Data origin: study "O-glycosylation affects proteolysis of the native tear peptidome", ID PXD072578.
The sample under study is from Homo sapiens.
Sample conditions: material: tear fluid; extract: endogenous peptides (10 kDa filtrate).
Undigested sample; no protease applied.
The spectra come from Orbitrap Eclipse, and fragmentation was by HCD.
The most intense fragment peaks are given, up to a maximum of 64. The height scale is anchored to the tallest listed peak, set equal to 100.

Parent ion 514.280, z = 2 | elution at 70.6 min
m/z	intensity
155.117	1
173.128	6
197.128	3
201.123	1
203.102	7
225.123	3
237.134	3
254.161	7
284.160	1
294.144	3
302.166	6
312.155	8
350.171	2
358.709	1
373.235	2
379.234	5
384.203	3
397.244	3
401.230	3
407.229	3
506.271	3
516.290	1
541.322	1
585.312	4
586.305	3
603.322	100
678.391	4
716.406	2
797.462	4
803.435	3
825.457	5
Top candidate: [Gln->pyro-Glu]-QLSLPRFPS
Match confidence: 99%
Not ruled out: nothing close
Modified residues: cyclisation to pyroglutamate on the N-terminus
Molecular formula: C48H74N12O13
Intensity explained: 90%
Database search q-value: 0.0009
Taxon: Homo sapiens
Observed mass: 1026.545 Da
Stretches of unproven order: Q1-L2, P8-S9
Interpreted peaks:
155.117	1	none
173.128	6	internal LS-CO
197.128	3	a2
201.123	1	internal LS
203.102	7	y2
225.123	3	b2
237.134	3	none
254.161	7	internal PR
284.160	1	a3
294.144	3	b3-H2O
302.166	6	y5++
312.155	8	b3
350.171	2	y3
358.709	1	y6++
373.235	2	none
379.234	5	none
384.203	3	none
397.244	3	none
401.230	3	internal PRF
407.229	3	b4-H2O
506.271	3	y4
516.290	1	none
541.322	1	none
585.312	4	y5-H2O
586.305	3	y5-NH3
603.322	100	y5
678.391	4	b6
716.406	2	y6
797.462	4	a7
803.435	3	y7
825.457	5	b7